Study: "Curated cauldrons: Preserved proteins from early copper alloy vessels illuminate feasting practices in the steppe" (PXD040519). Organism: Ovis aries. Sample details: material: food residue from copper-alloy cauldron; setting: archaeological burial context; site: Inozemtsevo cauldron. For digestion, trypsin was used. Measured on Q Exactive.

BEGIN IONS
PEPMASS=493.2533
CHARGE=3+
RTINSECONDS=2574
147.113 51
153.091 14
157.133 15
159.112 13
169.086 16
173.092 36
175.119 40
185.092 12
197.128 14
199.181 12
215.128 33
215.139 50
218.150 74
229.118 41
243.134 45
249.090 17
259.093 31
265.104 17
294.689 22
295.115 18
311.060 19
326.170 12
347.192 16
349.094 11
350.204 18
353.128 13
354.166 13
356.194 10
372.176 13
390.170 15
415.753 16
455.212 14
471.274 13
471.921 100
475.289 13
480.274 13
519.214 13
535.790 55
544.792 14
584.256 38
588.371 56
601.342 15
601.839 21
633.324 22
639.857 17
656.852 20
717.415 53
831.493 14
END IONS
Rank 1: M[+15.9949]ELQ[+0.9840]EIQ[+0.9840]LKEAK [tentative, 50%] / M[+15.9949]EIQ[+0.9840]EIQ[+0.9840]LKEAK [tentative, 50%]
Assignments, assuming the first: 147.11 = y1, 215.14 = EL-CO internal, 218.15 = y2, 243.13 = EL internal, 249.09 = a2, 259.09 = Q[+0.9840]E internal, 294.69 = y5²⁺, 326.17 = b3-CH4SO, 347.19 = y3, 350.20 = y6-H2O²⁺, 354.17 = ELQ[+0.9840]-H2O internal, 372.18 = ELQ[+0.9840] internal, 390.17 = b3, 415.75 = y7²⁺, 455.21 = b4-CH4SO, 471.92 = p-CH4SO³⁺, 475.29 = y4, 480.27 = y8²⁺, 519.21 = b4, 535.79 = y9-H2O²⁺, 544.79 = y9²⁺, 584.26 = b5-CH4SO, 588.37 = y5, 601.34 = y10²⁺, 601.84 = y10²⁺ 13C, 656.85 = y11-H2O²⁺, 717.42 = y6